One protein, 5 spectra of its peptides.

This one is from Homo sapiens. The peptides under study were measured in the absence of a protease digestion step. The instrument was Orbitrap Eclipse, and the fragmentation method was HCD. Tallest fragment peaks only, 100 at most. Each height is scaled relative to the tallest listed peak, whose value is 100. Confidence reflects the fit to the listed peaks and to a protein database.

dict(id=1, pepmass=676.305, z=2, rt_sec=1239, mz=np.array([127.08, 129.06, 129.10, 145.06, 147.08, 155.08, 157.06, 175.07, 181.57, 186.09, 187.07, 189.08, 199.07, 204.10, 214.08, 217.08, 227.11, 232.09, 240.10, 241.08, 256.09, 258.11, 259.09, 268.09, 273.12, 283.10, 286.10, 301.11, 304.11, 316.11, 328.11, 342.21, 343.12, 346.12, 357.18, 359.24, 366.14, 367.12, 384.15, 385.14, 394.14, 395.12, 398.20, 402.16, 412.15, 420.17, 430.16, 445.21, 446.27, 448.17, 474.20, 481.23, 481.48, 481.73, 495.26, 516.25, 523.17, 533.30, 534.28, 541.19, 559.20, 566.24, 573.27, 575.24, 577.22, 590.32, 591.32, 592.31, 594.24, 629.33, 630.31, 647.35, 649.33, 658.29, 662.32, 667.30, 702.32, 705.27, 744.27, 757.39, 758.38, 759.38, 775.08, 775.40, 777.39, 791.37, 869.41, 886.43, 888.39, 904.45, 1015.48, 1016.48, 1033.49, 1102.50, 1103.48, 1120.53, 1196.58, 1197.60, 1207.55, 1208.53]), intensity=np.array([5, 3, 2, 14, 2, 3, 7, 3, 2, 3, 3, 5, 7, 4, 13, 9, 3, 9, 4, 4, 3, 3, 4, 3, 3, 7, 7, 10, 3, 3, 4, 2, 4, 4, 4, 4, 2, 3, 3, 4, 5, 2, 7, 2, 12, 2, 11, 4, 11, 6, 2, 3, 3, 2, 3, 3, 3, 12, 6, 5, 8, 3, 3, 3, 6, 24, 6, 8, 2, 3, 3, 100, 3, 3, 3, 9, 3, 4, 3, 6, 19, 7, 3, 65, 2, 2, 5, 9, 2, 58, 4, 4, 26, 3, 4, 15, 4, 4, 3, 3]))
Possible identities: {"SGSSEEQGGSSRAL": "confident"}
Matched peaks: {"145.06": "b2", "186.09": "internal QG", "204.10": "a3", "214.08": "b3-H2O", "232.09": "b3", "241.08": "internal EE-H2O", "259.09": "internal EE", "286.10": "internal SSE-H2O", "301.11": "b4-H2O", "304.11": "internal SSE", "328.11": "internal SEE-H2O", "342.21": "y3-NH3", "346.12": "internal SEE", "359.24": "y3", "420.17": "a5", "430.16": "b5-H2O", "446.27": "y4", "448.17": "b5", "533.30": "y5", "559.20": "b6-H2O", "566.24": "b12-H2O(2+)", "575.24": "b12(2+)", "577.22": "b6", "590.32": "y6", "629.33": "y7-H2O", "630.31": "y7-NH3", "647.35": "y7", "667.30": "precursor-H2O(2+)", "705.27": "b7", "744.27": "b8-H2O", "757.39": "y8-H2O", "758.38": "y8-NH3", "775.40": "y8", "886.43": "y9-H2O", "904.45": "y9", "1015.48": "y10-H2O", "1016.48": "y10-NH3", "1033.49": "y10", "1102.50": "y11-H2O", "1103.48": "y11-NH3", "1120.53": "y11", "1207.55": "y12"}

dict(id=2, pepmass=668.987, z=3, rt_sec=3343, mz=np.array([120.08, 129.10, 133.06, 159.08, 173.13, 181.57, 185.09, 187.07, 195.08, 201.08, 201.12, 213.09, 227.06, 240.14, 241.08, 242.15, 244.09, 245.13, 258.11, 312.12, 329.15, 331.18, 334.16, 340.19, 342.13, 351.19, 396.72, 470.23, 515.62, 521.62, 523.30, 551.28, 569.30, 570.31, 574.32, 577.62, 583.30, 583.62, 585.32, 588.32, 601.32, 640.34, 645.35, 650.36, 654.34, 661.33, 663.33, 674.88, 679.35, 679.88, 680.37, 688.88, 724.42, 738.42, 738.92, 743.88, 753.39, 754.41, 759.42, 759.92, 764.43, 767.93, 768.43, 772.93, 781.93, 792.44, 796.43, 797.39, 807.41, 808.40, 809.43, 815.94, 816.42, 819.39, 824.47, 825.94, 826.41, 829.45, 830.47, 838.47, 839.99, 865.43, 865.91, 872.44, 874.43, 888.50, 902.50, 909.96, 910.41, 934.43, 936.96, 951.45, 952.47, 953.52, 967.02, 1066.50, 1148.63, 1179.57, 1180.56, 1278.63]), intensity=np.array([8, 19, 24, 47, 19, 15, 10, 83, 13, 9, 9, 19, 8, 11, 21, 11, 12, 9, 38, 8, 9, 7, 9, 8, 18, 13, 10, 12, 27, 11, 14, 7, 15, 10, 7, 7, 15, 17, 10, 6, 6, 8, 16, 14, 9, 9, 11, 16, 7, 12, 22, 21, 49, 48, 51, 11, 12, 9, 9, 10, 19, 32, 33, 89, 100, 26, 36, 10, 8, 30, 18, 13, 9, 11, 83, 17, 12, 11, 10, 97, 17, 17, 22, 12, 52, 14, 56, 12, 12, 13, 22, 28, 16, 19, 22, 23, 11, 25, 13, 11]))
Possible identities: {"DAAPDEKVLDSGFREIEN": "confident"}
Matched peaks: {"120.08": "Imm-F", "133.06": "y1", "159.08": "a2", "187.07": "b2", "240.14": "internal AAP", "244.09": "y2-H2O", "258.11": "b3", "470.23": "internal PDEK", "569.30": "internal PDEKV", "807.41": "y6", "808.40": "b8-H2O", "826.41": "b8", "865.43": "y15-H2O(2+)", "865.91": "y15-NH3(2+)", "872.44": "b16(2+)", "874.43": "y15(2+)", "909.96": "y16(2+)", "934.43": "y8-NH3", "936.96": "b17(2+)", "951.45": "y8", "1066.50": "y9", "1179.57": "y10", "1180.56": "b12-H2O", "1278.63": "y11"}

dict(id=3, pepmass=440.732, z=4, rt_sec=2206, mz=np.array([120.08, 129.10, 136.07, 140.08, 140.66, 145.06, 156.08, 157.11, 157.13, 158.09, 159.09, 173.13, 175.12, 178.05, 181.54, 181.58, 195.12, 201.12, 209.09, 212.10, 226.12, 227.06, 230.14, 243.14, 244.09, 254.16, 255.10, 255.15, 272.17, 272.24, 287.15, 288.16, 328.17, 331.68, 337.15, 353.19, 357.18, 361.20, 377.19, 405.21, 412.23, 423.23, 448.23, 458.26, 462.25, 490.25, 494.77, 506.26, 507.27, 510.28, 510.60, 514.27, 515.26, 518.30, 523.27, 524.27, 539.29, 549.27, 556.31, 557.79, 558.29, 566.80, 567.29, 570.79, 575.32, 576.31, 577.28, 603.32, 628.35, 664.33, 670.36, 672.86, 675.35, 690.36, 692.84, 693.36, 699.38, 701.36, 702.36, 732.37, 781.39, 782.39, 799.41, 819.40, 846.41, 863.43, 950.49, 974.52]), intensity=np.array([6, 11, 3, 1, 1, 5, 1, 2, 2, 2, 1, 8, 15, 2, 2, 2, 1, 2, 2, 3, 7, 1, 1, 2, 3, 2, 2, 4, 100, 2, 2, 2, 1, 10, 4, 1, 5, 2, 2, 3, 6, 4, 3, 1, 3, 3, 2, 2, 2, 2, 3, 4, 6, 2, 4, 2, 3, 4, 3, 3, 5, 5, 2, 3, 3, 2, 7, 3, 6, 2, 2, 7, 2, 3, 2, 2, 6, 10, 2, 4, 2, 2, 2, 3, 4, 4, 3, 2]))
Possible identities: {"SGFREIENKAIQDPR": "confident"}
Matched peaks: {"120.08": "Imm-F", "145.06": "b2", "157.11": "y1-H2O", "158.09": "y1-NH3", "175.12": "y1", "243.14": "internal NK", "244.09": "internal EN", "254.16": "y2-H2O", "255.15": "y2-NH3", "272.17": "y2", "357.18": "internal IEN", "361.20": "internal GFR", "448.23": "b4", "462.25": "y8-H2O(2+)", "515.26": "y4", "539.29": "y13(3+)", "557.79": "b10-H2O(2+)", "558.29": "y14(3+)", "566.80": "b10(2+)", "577.28": "b5", "628.35": "y5", "690.36": "b6", "699.38": "y6", "819.40": "b7"}

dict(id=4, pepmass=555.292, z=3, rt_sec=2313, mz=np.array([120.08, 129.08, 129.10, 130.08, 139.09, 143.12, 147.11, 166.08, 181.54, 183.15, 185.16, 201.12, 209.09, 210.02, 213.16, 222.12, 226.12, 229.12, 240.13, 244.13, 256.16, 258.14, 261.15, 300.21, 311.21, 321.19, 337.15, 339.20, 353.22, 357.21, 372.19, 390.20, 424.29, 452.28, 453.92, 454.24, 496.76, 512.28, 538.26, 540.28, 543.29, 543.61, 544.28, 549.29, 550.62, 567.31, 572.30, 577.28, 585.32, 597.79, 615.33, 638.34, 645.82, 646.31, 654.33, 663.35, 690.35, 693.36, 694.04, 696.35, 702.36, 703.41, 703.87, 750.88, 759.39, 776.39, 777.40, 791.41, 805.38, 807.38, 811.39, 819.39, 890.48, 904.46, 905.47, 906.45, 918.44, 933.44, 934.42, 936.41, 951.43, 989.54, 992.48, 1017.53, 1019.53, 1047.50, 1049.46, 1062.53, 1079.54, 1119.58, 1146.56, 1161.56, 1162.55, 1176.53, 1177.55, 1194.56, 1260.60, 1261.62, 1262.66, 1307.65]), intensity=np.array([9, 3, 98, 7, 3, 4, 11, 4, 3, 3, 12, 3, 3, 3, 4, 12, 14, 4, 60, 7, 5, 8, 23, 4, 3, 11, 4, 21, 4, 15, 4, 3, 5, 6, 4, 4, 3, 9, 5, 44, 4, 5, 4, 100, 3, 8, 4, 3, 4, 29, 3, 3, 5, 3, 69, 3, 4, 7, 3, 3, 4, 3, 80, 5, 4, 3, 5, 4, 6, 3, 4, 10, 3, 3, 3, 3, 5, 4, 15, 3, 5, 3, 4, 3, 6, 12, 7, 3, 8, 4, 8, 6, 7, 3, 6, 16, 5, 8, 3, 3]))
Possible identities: {"EKVLDSGFREIENK": "confident"}
Matched peaks: {"120.08": "Imm-F", "129.10": "y1-H2O", "130.08": "y1-NH3", "147.11": "y1", "185.16": "internal VL-CO", "201.12": "internal LD-CO", "213.16": "internal VL", "229.12": "internal LD", "240.13": "b2-H2O", "244.13": "y2-NH3", "258.14": "b2", "261.15": "y2", "339.20": "b3-H2O", "357.21": "b3", "372.19": "y3-H2O", "390.20": "y3", "452.28": "b4-H2O", "496.76": "y8(2+)", "512.28": "y13(3+)", "540.28": "y9(2+)", "549.29": "precursor-H2O(3+)", "567.31": "b5-H2O", "572.30": "b10-H2O(2+)", "585.32": "b5", "597.79": "y10(2+)", "645.82": "y11-NH3(2+)", "654.33": "y11(2+)", "693.36": "b12-H2O(2+)", "702.36": "b12(2+)", "703.87": "y12(2+)", "750.88": "b13-NH3(2+)", "759.39": "b13(2+)", "1062.53": "y9-NH3", "1079.54": "y9", "1177.55": "y10-NH3", "1194.56": "y10", "1307.65": "y11"}

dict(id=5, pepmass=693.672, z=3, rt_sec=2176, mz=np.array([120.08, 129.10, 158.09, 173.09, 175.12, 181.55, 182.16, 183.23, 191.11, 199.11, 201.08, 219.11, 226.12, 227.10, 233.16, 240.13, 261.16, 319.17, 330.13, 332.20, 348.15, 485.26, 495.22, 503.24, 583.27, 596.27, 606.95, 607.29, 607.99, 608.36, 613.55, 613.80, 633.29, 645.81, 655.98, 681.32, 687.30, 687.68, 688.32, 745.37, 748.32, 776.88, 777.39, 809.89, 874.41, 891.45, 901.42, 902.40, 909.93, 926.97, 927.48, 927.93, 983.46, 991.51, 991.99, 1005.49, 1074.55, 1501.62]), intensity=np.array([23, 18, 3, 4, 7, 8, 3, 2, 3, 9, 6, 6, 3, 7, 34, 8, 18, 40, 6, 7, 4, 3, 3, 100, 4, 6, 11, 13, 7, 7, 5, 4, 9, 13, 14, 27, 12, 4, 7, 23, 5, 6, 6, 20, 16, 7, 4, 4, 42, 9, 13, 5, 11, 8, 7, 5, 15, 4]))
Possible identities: {"LFAEEKAVADTRDQADGSR": "confident"}
Matched peaks: {"120.08": "Imm-F", "158.09": "y1-NH3", "173.09": "internal AE-CO", "175.12": "y1", "201.08": "internal AE", "219.11": "internal FA", "233.16": "a2", "261.16": "b2", "319.17": "y3", "330.13": "internal AEE", "332.20": "b3", "503.24": "y9(2+)", "596.27": "y11(2+)", "606.95": "y17(3+)", "607.29": "y17(3+) M+1", "633.29": "y6", "645.81": "y12(2+)", "655.98": "y18(3+)", "681.32": "y13(2+)", "687.68": "precursor-H2O(3+)", "745.37": "y14(2+)", "748.32": "y7", "809.89": "y15(2+)", "874.41": "y16(2+)", "901.42": "y17-NH3(2+)", "909.93": "y17(2+)", "983.46": "y18(2+)", "1074.55": "b10"}

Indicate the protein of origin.
Polymeric immunoglobulin receptor (PIGR, P01833).

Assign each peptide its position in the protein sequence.
DAAPDEKVLDSGFREIEN (579-596), EKVLDSGFREIENK (584-597), SGFREIENKAIQDPR (589-603), LFAEEKAVADTRDQADGSR (604-622), SGSSEEQGGSSRAL (627-640).

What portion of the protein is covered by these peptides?
They account for 58 of the protein's 764 residues (8%).